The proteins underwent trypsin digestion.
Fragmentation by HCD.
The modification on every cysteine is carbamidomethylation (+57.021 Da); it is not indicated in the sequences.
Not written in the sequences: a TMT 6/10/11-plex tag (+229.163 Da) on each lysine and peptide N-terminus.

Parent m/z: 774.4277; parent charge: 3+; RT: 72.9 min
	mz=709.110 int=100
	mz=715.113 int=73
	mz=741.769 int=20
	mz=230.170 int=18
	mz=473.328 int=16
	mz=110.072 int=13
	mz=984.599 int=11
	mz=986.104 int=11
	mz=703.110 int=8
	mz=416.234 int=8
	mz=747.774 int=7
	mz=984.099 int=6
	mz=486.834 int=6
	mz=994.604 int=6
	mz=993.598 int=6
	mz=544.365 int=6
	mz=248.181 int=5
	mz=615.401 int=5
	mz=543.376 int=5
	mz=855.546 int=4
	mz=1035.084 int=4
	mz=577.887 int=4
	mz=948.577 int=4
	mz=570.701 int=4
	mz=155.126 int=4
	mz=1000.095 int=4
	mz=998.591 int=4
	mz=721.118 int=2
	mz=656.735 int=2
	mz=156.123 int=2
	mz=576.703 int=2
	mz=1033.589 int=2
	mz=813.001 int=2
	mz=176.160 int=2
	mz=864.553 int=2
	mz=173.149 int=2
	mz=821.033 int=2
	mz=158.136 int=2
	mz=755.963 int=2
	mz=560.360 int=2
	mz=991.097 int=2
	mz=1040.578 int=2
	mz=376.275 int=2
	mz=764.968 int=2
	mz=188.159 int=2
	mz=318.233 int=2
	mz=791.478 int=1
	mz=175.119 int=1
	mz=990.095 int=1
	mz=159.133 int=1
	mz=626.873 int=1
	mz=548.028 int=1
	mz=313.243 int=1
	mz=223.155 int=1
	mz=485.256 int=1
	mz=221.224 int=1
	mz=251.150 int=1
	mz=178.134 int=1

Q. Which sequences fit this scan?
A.
  ADS[Phospho]KES[Phospho]LKAAPK 99%

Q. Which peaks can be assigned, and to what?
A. 376.28 y(1) +K | 473.33 y(2) +P | 544.37 y(3) +A | 615.40 y(4) +A | 486.83 y(5) 2+ +K | 543.38 y(6) 2+ +L | 626.87 y(7) 2+ +S[Phospho] | 416.23 b(2) +AD | 577.89 y(7)-H3PO4 2+ | 821.03 y(9)-H3PO4 2+ | 485.26 b(3)-H3PO4 | 741.77 precursor-H3PO4 3+ | 230.17 tag ion

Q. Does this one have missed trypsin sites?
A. The number of missed sites is 2: after K4 and K8.